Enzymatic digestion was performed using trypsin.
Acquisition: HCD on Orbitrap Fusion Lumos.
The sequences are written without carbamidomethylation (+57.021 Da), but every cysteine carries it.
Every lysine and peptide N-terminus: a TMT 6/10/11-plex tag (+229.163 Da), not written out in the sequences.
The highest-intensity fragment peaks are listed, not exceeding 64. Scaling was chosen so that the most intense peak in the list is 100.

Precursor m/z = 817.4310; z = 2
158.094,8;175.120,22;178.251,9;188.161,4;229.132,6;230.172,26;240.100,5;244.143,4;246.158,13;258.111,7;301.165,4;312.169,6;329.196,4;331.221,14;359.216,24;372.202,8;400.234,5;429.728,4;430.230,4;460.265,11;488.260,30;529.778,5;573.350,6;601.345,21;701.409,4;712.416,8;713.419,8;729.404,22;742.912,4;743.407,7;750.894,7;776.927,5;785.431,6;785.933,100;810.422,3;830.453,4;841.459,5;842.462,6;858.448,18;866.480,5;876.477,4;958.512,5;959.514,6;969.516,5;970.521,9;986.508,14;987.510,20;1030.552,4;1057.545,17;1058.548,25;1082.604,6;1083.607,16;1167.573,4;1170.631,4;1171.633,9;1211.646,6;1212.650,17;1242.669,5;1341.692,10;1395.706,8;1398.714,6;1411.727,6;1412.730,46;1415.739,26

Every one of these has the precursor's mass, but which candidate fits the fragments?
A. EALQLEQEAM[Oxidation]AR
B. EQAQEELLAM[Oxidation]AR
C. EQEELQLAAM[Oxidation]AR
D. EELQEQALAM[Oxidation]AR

Choice D (EELQEQALAM[Oxidation]AR).

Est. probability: 0.99
Annotated peaks:
mz,ion
488.260,b2
230.172,whole tag
359.216,b1
175.120,y1
729.404,b4
601.345,b3
858.448,b5
1057.545,b7
331.221,a1
986.508,b6
246.158,y2
460.265,a2
158.094,y1-NH3
712.416,y7-CH4SO
1082.604,y10-CH4SO
573.350,a3
1211.646,y11-CH4SO
785.431,parent-CH4SO^2
229.132,y2-NH3
969.516,y9-CH4SO
841.459,y8-CH4SO
958.512,a6
400.234,y4-CH4SO
830.453,a5
1170.631,b8
329.196,y3-CH4SO
701.409,a4